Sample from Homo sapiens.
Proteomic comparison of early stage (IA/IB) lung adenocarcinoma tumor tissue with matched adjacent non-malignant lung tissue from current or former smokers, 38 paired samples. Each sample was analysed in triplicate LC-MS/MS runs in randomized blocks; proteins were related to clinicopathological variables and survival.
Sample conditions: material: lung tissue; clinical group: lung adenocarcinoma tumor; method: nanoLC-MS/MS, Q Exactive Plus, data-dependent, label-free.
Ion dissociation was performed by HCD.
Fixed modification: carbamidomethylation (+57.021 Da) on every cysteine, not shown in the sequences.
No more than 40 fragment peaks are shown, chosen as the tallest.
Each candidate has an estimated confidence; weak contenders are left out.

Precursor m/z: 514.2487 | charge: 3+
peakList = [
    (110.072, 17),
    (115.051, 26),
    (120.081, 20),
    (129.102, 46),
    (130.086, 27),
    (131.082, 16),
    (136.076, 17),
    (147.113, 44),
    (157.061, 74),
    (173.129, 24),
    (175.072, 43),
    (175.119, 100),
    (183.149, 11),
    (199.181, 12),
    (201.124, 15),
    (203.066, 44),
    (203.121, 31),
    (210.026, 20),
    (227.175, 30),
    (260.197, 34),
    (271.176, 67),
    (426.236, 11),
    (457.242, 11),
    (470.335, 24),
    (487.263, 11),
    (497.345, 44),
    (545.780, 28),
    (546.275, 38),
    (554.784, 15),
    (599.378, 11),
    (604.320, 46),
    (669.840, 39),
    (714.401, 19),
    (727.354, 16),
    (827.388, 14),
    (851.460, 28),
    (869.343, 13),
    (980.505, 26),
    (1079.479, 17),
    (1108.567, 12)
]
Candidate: SDMVQEHDEPILK
Match confidence: 99%
Monoisotopic mass: 1539.7239 Da | Precursor mass error: +0.2 ppm | Bonds covered: 11 of 12 | Protein match: Nucleosome assembly protein 1-like 1 (NAP1L1, P55209) | Position in protein: 182-194 | Species: Homo sapiens
Peaks accounted for: [(110.07, "immonium H"), (129.10, "y(1)-H2O"), (130.09, "y(1)-NH3"), (147.11, "y(1)"), (175.07, "a(2)"), (199.18, "internal-IL-CO"), (203.07, "b(2)"), (227.18, "internal-IL"), (260.20, "y(2)"), (426.24, "y(7)²⁺"), (470.34, "y(4)"), (545.78, "y(9)-H2O²⁺"), (546.28, "y(9)-NH3²⁺"), (554.78, "y(9)²⁺"), (599.38, "y(5)"), (604.32, "y(10)²⁺"), (669.84, "y(11)²⁺"), (714.40, "y(6)"), (727.35, "y(12)²⁺"), (851.46, "y(7)"), (980.51, "y(8)"), (1108.57, "y(9)")]